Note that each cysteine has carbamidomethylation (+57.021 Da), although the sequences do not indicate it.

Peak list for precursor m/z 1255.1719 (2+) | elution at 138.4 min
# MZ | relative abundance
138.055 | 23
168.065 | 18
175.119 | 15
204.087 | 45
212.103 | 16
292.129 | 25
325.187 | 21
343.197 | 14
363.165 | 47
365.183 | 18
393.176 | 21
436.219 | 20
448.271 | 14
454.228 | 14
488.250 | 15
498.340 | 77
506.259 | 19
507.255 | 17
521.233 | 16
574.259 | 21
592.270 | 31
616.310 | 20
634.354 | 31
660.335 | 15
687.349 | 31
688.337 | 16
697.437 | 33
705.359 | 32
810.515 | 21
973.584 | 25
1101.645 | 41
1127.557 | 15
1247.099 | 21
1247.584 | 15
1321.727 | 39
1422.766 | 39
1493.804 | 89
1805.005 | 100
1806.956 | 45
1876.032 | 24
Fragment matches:
175.119 y1
292.129 YQ internal
325.187 b4-18
343.197 b4
363.165 AYQ internal
393.176 GTAY internal
488.250 b5-18
498.340 y4
506.259 b5
616.310 b6-18
687.349 b7-18
688.337 b7-17
697.437 y6
705.359 b7
810.515 y7
973.584 y8
1101.645 y10
1321.727 y12
1422.766 y13
1493.804 y14
1805.005 y17
1876.032 y18
Interpretation: IGTAYQAPTIATGYGAYIAQPLLR (prob. 99%)
Mods: none; Precursor error: -3.4 ppm; Bond coverage: 13 of 23; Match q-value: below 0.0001; From protein: Proteasome subunit beta (DPMN_066479, A0A9D3YU37); Protein positions: 164-187; Residues the ladder does not order: I1-A4, P8-I10, G13-Y14, G15-A16, A19-Q20, P21-L23

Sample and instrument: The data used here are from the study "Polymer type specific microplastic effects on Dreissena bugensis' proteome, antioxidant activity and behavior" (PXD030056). The material is from Dreissena rostriformis bugensis. Conditions of this sample: material: digestive gland. The digest was prepared with trypsin. Acquisition was done on Q Exactive HF-X.